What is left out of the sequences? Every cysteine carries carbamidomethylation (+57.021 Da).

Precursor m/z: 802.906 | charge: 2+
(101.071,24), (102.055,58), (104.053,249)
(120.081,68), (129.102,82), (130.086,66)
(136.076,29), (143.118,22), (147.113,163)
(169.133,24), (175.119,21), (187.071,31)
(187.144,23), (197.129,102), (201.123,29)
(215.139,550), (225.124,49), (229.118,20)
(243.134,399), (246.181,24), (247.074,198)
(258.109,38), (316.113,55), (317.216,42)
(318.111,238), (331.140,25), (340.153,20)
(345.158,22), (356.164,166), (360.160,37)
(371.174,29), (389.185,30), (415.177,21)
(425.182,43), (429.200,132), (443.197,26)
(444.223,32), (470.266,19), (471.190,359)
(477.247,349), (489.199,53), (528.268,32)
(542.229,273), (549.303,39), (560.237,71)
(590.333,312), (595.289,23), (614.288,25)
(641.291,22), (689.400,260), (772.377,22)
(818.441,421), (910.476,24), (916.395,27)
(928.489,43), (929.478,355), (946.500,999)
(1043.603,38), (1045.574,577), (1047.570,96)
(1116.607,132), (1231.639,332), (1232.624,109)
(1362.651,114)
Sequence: ELMDAVQEVICAVK
Confidence in the match: very high
Modified residues: only the fixed ones | Calculated monoisotopic mass: 1603.7950 Da | Matched intensity: 86% | Bonds covered: 12 of 13 | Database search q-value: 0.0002 | Residues the ladder does not order: E1-L2
Fragment ions:
y1 +K: 147.11
y2 +V: 246.18
y3 +A: 317.22
y4 +C: 477.25
y5 +I: 590.33
y6 +V: 689.40
y7 +E: 818.44
y8 +Q: 946.50
y9 +V: 1045.57
y10 +A: 1116.61
y11 +D: 1231.64
b2 +EL: 243.13
b4 +MD: 489.20
b5 +A: 560.24
b8 +VQE: 916.40
y1-H2O: 129.10
y1-NH3: 130.09
y8-H2O: 928.49
y8-NH3: 929.48
b2-H2O: 225.12
b3-H2O: 356.16
b4-H2O: 471.19
b5-H2O: 542.23
b6-H2O: 641.29
a1: 102.06
a2: 215.14
int. DA: 187.07
int. EV-CO: 201.12
int. EV: 229.12
int. MD: 247.07
int. QE: 258.11
int. MDA: 318.11
int. CAV: 331.14
int. ICA: 345.16
int. LMD: 360.16
int. VICA: 444.22
Imm-Q: 101.07
Imm-M: 104.05

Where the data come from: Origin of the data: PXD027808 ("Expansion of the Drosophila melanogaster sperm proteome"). The sample was obtained from Drosophila melanogaster. Sample details: strain: w1118; material: sperm from seminal vesicles; time: 7 days old; medium: cornmeal medium. The peptides come from proteins digested with trypsin. Note that the instrument was Q Exactive.